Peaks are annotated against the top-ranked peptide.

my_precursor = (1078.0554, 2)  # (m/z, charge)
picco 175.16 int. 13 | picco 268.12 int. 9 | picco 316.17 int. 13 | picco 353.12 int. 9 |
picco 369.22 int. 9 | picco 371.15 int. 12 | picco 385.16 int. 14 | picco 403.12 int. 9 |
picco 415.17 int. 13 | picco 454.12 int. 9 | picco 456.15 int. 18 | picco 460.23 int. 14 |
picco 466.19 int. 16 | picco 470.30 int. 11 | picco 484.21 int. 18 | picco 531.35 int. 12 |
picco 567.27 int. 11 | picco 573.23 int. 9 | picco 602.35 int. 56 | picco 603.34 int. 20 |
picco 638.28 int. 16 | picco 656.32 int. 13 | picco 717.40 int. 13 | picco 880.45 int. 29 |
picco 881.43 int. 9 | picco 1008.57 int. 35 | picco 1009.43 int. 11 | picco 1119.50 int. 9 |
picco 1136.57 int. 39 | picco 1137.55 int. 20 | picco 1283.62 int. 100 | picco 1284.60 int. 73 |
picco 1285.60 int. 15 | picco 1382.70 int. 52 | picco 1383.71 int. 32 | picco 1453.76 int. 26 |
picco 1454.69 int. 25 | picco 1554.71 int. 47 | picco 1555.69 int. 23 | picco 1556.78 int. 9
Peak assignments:
m/z 175.16: y1
m/z 460.23: y4
m/z 531.35: y5
m/z 602.35: y6
m/z 717.40: y7
m/z 880.45: y8
m/z 1008.57: y9
m/z 1136.57: y10
m/z 1283.62: y11
m/z 1382.70: y12
m/z 1453.76: y13
m/z 1554.71: y14
m/z 415.17: b4
m/z 1119.50: y10-NH3
m/z 484.21: b5-H2O
m/z 573.23: a6
m/z 603.34: y6 iso1
m/z 881.43: y8 iso1
m/z 1009.43: y9 iso1
m/z 1137.55: y10 iso1
m/z 1284.60: y11 iso1
m/z 1383.71: y12 iso1
m/z 1454.69: y13 iso1
m/z 1555.69: y14 iso1
Suggested sequence: VSIDSVTAVFQQYDAASVVR, 99%
PTMs: none; Molecular formula: C95H151N25O32; Theoretical neutral mass: 2154.0957 Da; Intensity explained: 78%; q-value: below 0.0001; Protein's organism: Trichodesmium erythraeum; Neutral mass: 2154.096 Da

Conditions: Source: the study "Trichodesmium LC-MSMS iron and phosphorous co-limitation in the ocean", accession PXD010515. Sample source (organism): Trichodesmium erythraeum IMS101. Sample conditions: strain: IMS101. Cleaved with trypsin. The spectra were recorded on Orbitrap Fusion. Fragment m/z values are accurate only to about 0.5.